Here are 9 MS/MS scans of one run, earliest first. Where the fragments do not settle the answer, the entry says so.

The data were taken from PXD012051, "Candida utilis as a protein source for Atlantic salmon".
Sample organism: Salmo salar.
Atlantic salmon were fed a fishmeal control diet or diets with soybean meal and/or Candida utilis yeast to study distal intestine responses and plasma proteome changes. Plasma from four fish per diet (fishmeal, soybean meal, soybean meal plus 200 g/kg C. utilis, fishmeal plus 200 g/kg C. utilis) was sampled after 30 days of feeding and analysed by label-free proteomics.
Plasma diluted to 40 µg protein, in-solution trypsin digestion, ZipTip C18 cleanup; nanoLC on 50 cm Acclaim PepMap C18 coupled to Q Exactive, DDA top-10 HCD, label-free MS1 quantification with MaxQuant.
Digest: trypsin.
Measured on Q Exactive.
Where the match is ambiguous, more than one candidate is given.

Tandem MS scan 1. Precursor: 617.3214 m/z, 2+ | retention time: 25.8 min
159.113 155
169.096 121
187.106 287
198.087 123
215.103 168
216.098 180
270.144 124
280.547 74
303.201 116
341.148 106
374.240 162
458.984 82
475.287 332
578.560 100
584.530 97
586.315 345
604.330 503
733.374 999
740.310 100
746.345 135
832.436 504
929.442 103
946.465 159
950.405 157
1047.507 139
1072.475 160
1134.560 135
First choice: VSTNVEETK[+27.9949]AK
Confidence in the match: 50%
Also possible: VSTNVEETKAK[+27.9949] (confidence 40%)
The peaks do not settle the modification site.
Taxon: Salmo salar
Identified fragments under the best match:
| m/z | ion |
|---|---|
| 374.240 | y3 |
| 475.287 | y4 |
| 604.330 | y5 |
| 733.374 | y6 |
| 832.436 | y7 |
| 1134.560 | y10 |
| 187.106 | b2 |
| 586.315 | y5-H2O |
| 169.096 | b2-H2O |
| 270.144 | b3-H2O |
| 159.113 | a2 |
| 198.087 | internal TN-H2O |
| 216.098 | internal TN |

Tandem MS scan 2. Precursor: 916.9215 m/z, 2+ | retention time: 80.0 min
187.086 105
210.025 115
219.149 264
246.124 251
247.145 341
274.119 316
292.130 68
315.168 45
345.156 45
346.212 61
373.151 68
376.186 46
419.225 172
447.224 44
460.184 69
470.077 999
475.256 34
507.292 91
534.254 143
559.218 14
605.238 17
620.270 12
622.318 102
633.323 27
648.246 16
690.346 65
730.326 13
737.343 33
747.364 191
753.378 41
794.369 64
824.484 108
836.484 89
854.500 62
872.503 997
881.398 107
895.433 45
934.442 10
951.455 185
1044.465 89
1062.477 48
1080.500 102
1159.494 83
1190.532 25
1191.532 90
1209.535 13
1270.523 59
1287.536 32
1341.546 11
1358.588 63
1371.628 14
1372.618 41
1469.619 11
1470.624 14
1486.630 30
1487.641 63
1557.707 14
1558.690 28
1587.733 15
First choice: VFVEAQDYSGN[+0.9840]DFNVK
Confidence in the match: 99%
Modified residues: deamidation on N11
Elemental formula: C82H117N19O29
Cleavages seen: 11 of 15
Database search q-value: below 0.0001
Taxon: Salmo salar
Identified fragments:
| m/z | ion |
|---|---|
| 507.292 | y4 |
| 622.318 | y5 |
| 737.343 | y6 |
| 794.369 | y7 |
| 881.398 | y8 |
| 1044.465 | y9 |
| 1159.494 | y10 |
| 1287.536 | y11 |
| 1358.588 | y12 |
| 1487.641 | y13 |
| 247.145 | b2 |
| 346.212 | b3 |
| 475.256 | b4 |
| 1270.523 | y11-NH3 |
| 1341.546 | y12-NH3 |
| 1469.619 | y13-H2O |
| 1470.624 | y13-NH3 |
| 934.442 | b8-H2O |
| 219.149 | a2 |
| 376.186 | internal FVE |
| 447.224 | internal FVEA |

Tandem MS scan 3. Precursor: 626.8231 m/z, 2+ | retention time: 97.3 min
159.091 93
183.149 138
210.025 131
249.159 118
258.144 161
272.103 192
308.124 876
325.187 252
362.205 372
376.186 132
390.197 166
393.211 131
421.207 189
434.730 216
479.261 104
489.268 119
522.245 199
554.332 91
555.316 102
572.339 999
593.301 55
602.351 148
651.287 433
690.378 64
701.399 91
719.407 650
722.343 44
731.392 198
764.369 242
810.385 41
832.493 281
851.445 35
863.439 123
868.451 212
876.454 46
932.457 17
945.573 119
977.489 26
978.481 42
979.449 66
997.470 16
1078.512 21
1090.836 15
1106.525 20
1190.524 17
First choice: [+27.9949]-GWLHELVNEK
Confidence in the match: 85%
Also possible: something unlisted (confidence 15%)
Modified residues: formylation on the N-terminus
Elemental formula: C57H85N15O17
Cleavages seen: 8 of 9
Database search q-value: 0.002
Identified fragments:
| m/z | ion |
|---|---|
| 390.197 | y3 |
| 489.268 | y4 |
| 602.351 | y5 |
| 731.392 | y6 |
| 868.451 | y7 |
| 434.730 | y7++ |
| 272.103 | b2 |
| 522.245 | b4 |
| 651.287 | b5 |
| 764.369 | b6 |
| 863.439 | b7 |
| 977.489 | b8 |
| 1106.525 | b9 |
| 258.144 | y2-H2O |
| 479.261 | internal HELV |
| 159.091 | immonium W |

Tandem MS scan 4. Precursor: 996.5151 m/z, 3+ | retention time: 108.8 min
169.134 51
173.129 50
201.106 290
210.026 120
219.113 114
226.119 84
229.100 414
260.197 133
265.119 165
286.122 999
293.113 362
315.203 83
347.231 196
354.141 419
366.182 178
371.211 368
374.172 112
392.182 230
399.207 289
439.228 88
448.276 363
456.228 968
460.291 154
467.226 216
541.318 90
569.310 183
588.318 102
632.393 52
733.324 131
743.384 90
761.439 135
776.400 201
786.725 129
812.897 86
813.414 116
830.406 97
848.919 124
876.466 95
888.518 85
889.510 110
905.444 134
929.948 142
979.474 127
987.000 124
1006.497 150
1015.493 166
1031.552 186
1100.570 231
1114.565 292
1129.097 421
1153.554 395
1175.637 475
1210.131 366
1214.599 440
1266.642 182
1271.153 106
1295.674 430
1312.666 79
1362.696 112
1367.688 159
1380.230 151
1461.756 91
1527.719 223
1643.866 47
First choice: [+26.0157]-MAGLGLYGHYVRPHVGTYLDEAITSIK
Confidence in the match: 90%
Modified residues: an acetaldehyde adduct on the N-terminus
Cleavages seen: 13 of 26
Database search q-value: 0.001
Identified fragments:
| m/z | ion |
|---|---|
| 260.197 | y2 |
| 347.231 | y3 |
| 448.276 | y4 |
| 632.393 | y6 |
| 761.439 | y7 |
| 876.466 | y8 |
| 1643.866 | y15 |
| 1031.552 | y18++ |
| 1210.131 | y21++ |
| 1380.230 | y25++ |
| 229.100 | b2 |
| 286.122 | b3 |
| 399.207 | b4 |
| 456.228 | b5 |
| 569.310 | b6 |
| 201.106 | a2 |
| 371.211 | a4 |
| 541.318 | a6 |
| 392.182 | internal YLD |

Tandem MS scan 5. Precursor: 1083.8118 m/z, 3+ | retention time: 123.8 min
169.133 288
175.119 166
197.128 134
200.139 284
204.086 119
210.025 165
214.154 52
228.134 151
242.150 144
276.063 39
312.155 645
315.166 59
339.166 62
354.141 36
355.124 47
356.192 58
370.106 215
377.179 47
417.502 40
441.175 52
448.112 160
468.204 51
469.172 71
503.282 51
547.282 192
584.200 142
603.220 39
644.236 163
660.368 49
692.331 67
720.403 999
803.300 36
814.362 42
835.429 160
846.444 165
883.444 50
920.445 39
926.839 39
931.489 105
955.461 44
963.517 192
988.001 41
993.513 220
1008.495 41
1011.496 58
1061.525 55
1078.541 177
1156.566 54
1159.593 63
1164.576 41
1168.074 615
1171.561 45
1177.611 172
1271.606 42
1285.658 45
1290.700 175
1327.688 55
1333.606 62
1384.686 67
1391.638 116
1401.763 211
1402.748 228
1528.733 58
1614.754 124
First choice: C[+39.9949]EPVDC[+57.0215]GDPDTSSDEALQLVDKDPSTLFR
Confidence in the match: 40%
Also possible: something unlisted (confidence 60%)
Identified fragments:
| m/z | ion |
|---|---|
| 175.119 | y1 |
| 720.403 | y6 |
| 835.429 | y7 |
| 963.517 | y8 |
| 1078.541 | y9 |
| 1177.611 | y10 |
| 1290.700 | y11 |
| 1061.525 | y19++ |
| 1333.606 | y24++ |
| 370.106 | b3 |
| 469.172 | b4 |
| 584.200 | b5 |
| 1159.593 | y10-H2O |
| 441.175 | a4 |
| 312.155 | internal PVD |
| 448.112 | internal DC[+57.0215]GD |
| 603.220 | internal PDTSSD |

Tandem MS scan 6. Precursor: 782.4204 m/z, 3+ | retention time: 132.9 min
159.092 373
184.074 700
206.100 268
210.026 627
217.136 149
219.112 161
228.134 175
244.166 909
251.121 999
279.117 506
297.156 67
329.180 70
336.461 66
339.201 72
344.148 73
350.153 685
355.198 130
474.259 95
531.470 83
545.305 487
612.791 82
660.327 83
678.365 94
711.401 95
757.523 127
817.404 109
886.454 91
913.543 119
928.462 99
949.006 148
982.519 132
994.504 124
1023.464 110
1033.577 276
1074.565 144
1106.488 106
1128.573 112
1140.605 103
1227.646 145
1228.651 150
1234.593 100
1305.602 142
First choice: MFAVGIGEALKVELEEIAAEPK isolated at M+1
Confidence in the match: 90%
Modified residues: none
Elemental formula: C106H174N24O33S
Cleavages seen: 7 of 21
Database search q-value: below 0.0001
Identified fragments:
| m/z | ion |
|---|---|
| 244.166 | y2 |
| 886.454 | y8 |
| 1128.573 | y10 |
| 1227.646 | y11 |
| 678.365 | y12++ |
| 1033.577 | y20++ |
| 279.117 | b2 |
| 350.153 | b3 |
| 355.198 | y3-H2O |
| 982.519 | y9-NH3 |
| 251.121 | a2 |
| 219.112 | internal FA |
| 228.134 | internal AVG |
| 1228.651 | y11 M+1 |

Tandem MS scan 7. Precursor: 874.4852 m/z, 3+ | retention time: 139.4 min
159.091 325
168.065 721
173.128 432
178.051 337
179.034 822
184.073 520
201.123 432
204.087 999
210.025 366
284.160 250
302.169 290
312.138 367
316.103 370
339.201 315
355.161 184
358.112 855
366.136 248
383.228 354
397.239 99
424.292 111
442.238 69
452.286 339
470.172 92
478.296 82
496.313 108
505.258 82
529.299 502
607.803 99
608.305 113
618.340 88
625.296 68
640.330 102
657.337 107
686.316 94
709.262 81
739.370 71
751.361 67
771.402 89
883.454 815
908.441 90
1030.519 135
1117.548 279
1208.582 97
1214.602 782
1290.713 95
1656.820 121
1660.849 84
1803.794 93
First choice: TVTVLPALGLPMTLPSFPEQPVGEK
Confidence in the match: 90%
Modified residues: none
Elemental formula: C121H197N27O35S
Cleavages seen: 8 of 24
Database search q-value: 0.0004
Taxon: Salmo salar
Identified fragments:
| m/z | ion |
|---|---|
| 529.299 | y5 |
| 883.454 | y8 |
| 442.238 | y8++ |
| 1030.519 | y9 |
| 1117.548 | y10 |
| 1214.602 | y11 |
| 607.803 | y11++ |
| 1656.820 | y15 |
| 201.123 | b2 |
| 302.169 | b3 |
| 640.330 | y6-NH3 |
| 771.402 | y14-H2O++ |
| 284.160 | b3-H2O |
| 383.228 | b4-H2O |
| 496.313 | b5-H2O |
| 173.128 | a2 |
| 339.201 | internal PALG |
| 355.161 | internal PEQ |
| 452.286 | internal PALGL |
| 608.305 | internal PEQPVG |
| 686.316 | internal PSFPEQ |

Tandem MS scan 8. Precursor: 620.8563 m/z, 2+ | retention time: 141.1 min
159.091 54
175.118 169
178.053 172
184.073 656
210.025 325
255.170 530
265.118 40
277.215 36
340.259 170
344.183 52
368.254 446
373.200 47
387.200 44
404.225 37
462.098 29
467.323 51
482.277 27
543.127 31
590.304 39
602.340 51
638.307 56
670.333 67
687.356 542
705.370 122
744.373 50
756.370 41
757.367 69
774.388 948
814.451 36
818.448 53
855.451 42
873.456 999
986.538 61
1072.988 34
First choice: [+27.9949]-LLIVSPWTQR
Confidence in the match: 90%
Modified residues: formylation on the N-terminus
Elemental formula: C58H93N15O15
Cleavages seen: 7 of 9
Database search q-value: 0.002
Identified fragments:
| m/z | ion |
|---|---|
| 175.118 | y1 |
| 404.225 | y3 |
| 590.304 | y4 |
| 687.356 | y5 |
| 344.183 | y5++ |
| 774.388 | y6 |
| 873.456 | y7 |
| 986.538 | y8 |
| 255.170 | b2 |
| 368.254 | b3 |
| 467.323 | b4 |
| 387.200 | y3-NH3 |
| 670.333 | y5-NH3 |
| 756.370 | y6-H2O |
| 757.367 | y6-NH3 |
| 855.451 | y7-H2O |
| 340.259 | a3 |
| 159.091 | immonium W |

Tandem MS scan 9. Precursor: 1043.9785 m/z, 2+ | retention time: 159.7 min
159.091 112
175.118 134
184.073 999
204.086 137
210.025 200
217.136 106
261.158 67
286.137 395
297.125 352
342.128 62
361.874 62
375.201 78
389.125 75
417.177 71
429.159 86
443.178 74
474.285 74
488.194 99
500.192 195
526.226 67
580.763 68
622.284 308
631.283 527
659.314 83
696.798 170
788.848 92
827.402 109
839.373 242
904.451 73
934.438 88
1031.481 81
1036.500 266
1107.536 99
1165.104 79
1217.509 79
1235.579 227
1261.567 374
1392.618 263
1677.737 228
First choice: TPEDIRDGFTEMLGDLFM
Confidence in the match: 90%
Modified residues: none
Elemental formula: C91H139N21O31S2
Cleavages seen: 7 of 17
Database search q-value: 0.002
Identified fragments:
| m/z | ion |
|---|---|
| 297.125 | y2 |
| 443.178 | b4 |
| 827.402 | b7 |
| 1031.481 | b9 |
| 1261.567 | b11 |
| 631.283 | b11++ |
| 1392.618 | b12 |
| 696.798 | b12++ |
| 1677.737 | b15 |
| 839.373 | b15++ |
| 622.284 | b11-H2O++ |
| 286.137 | internal LGD |
| 342.128 | internal PED |
| 417.177 | internal MLGD |